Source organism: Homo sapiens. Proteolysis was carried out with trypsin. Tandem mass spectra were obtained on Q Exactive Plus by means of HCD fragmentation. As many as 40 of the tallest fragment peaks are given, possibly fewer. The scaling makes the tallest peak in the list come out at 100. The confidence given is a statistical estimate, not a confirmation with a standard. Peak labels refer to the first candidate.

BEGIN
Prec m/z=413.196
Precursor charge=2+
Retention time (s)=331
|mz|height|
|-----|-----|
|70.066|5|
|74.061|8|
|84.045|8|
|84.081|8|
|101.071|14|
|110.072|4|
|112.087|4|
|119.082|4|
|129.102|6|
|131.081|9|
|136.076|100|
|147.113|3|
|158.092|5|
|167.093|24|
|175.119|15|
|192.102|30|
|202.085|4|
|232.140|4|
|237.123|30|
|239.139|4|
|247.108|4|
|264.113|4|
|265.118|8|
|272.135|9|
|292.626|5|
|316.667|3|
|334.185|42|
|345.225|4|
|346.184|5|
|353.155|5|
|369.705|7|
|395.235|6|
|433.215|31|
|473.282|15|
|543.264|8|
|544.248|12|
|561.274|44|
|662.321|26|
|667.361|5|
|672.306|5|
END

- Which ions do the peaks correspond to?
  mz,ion
175.12,y1
232.14,y2
346.18,y3
433.22,y4
561.27,y5
662.32,y6
265.12,b2
158.09,y1-NH3
543.26,y5-H2O
544.25,y5-NH3
272.14,y5-H2O^2+
247.11,b2-H2O
237.12,a2
74.06,T immonium
84.05,Q-NH3 immonium
101.07,Q immonium
112.09,R-NH3 immonium
136.08,Y immonium

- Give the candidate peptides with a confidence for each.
  YTQSNGR 99%

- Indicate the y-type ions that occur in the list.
  y1, y2, y3, y4, y5 and y6.